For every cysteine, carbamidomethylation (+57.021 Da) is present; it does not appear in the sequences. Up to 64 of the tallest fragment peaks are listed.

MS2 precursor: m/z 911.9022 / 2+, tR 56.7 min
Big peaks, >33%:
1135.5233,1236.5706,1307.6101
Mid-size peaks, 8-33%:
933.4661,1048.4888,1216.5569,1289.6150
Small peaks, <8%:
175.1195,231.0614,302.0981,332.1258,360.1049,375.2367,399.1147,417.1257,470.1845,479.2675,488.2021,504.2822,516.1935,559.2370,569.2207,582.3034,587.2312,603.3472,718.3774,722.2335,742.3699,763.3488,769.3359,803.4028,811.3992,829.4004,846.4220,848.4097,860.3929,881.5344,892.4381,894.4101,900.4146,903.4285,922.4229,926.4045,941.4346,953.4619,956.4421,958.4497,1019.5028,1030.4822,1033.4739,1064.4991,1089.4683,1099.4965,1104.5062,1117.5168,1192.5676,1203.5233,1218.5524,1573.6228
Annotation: 175.12: y1+ +R, 375.24: y3+ +SL, 504.28: y4+ +E, 603.35: y5+ +V, 718.38: y6+ +D, 933.47: y8+ +SQ, 1048.49: y9+ +D, 1135.52: y10+ +S, 1236.57: y11+ +T, 1307.61: y12+ +A, 231.06: b2+ +DD, 360.10: b3+ +E, 417.13: b4+ +G, 516.19: b5+ +V, 587.23: b6+ +A, 829.40: y7-NH3+, 1030.48: y9-H2O+, 1117.52: y10-H2O+, 1218.55: y11-H2O+, 399.11: b4-H2O+, 569.22: b6-H2O+, 488.20: a5+, 559.24: a6+, 302.10: DEG internal
Proposed sequence: DDEGVATSDSQDVESLR (confident, 99%)
Molecular formula: C71H115N21O35
Theoretical neutral mass: 1821.7864 Da
Bonds covered: 13 of 16
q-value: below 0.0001
Measured neutral mass: 1821.790 Da
Order not shown by the fragments: S10-Q11, S15-L16

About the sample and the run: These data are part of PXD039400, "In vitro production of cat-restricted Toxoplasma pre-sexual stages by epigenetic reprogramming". The study's record names Homo sapiens and Toxoplasma gondii RH. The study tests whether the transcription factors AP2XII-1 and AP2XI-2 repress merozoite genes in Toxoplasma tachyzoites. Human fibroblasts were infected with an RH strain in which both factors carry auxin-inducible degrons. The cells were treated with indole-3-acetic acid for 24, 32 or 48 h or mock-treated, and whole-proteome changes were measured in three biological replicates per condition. Recorded for this sample: strain: RH AP2XII-1 mAID / AP2XI-2 mAID; material: infected human foreskin fibroblast cells; genotype: AP2XII-1 and AP2XI-2 conditional double knockdown (auxin-inducible degron); treatment: indole-3-acetic acid (AP2 depletion); time: 48 h; medium: DMEM with 10% fetal bovine serum. The peptides result from digestion with trypsin. Mass spectrometer used: Q Exactive HF.